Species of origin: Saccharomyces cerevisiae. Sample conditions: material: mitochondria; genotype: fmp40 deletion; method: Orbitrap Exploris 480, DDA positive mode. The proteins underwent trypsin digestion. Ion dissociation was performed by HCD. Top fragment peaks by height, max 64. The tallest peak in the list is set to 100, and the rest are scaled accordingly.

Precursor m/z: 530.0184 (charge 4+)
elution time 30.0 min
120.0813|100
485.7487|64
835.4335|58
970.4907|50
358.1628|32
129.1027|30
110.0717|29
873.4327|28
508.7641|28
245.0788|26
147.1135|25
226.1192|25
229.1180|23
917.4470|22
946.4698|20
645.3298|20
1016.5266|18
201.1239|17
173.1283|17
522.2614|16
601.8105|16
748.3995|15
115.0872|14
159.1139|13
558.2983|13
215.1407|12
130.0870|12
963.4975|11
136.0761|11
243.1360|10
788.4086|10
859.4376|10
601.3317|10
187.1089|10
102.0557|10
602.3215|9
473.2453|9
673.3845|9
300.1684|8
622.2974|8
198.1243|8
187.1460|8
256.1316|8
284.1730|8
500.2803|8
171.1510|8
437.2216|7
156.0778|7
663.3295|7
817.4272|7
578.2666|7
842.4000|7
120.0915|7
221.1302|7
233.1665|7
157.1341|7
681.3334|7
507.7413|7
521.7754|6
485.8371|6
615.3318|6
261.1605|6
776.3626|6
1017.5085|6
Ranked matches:
1. NNTHLTFSSVVEDKNFHK | confident
Error: +5.1 ppm | Intensity explained: 35% | Backbone bonds with an ion: 10 of 17 | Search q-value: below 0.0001 | Order not fixed by the main ion series: N1-T6, K14-F16
Labelled peaks: 147.1135 -> y1 +K, 284.1730 -> y2 +H, 673.3845 -> y5 +KNF, 788.4086 -> y6 +D, 917.4470 -> y7 +E, 1016.5266 -> y8 +V, 508.7641 -> y8^2+, 558.2983 -> y9^2+ +V, 601.8105 -> y10^2+ +S, 645.3298 -> y11^2+ +S, 681.3334 -> b6, 129.1027 -> y1-18, 130.0870 -> y1-17, 663.3295 -> b6-18, 102.0557 -> immonium E, 110.0717 -> immonium H, 120.0813 -> immonium F